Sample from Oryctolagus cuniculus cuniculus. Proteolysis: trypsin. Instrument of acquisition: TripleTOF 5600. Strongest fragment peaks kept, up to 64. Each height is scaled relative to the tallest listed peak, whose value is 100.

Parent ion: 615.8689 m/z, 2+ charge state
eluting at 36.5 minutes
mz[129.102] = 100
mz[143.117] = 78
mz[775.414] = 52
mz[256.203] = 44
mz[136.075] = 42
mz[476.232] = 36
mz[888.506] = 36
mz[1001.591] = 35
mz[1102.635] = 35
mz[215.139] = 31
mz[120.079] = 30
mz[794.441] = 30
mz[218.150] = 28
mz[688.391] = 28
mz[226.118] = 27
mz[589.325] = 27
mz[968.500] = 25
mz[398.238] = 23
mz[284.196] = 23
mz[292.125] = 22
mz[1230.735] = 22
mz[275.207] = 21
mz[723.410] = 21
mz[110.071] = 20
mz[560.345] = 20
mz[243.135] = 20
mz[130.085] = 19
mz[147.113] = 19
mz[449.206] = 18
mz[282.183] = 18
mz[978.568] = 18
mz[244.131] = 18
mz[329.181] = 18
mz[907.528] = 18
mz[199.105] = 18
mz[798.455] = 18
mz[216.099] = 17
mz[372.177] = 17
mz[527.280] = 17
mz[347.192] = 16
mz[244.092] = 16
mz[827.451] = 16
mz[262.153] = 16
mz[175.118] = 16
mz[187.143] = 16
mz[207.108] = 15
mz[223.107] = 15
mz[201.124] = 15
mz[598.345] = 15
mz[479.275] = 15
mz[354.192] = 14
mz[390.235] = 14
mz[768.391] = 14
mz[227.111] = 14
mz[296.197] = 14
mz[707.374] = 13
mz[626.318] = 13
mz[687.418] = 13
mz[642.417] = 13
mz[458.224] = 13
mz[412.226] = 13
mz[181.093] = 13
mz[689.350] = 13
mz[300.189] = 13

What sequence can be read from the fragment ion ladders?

Precursor: m/z 615.8689; charge: 2+; neutral mass: 1229.723 Da.

y-ion series, C-terminus onward, starting at 19.018 (water plus a proton):
y1 147.113: +128.095 = K
y2 218.150: +71.037 = A
y3 347.192: +129.042 = E
y4 476.232: +129.040 = E
y5 589.325: +113.093 = L/I
y6 688.391: +99.066 = V
y7 775.414: +87.023 = S
y8 888.506: +113.092 = L/I
y9 1001.591: +113.085 = L/I
y10 1102.635: +101.044 = T
Step from the last y ion to MH+: 128.10 = K

The assignment is KTLLSVLEEAK, and calculation gives its mass as 1229.723 Da. The ladders do not distinguish L from I.

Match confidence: secure
Peaks accounted for:
129.10	y1-H2O+
130.09	y1-NH3+
147.11	y1+
201.12	y2-NH3+
218.15	y2+
282.18	int LSV-H2O
300.19	int LSV
329.18	y3-H2O+
347.19	y3+
372.18	int LEE
458.22	y4-H2O+
476.23	y4+
589.33	y5+
642.42	b6+
688.39	y6+
775.41	y7+
888.51	y8+
1001.59	y9+
1102.64	y10+
1230.74	parent+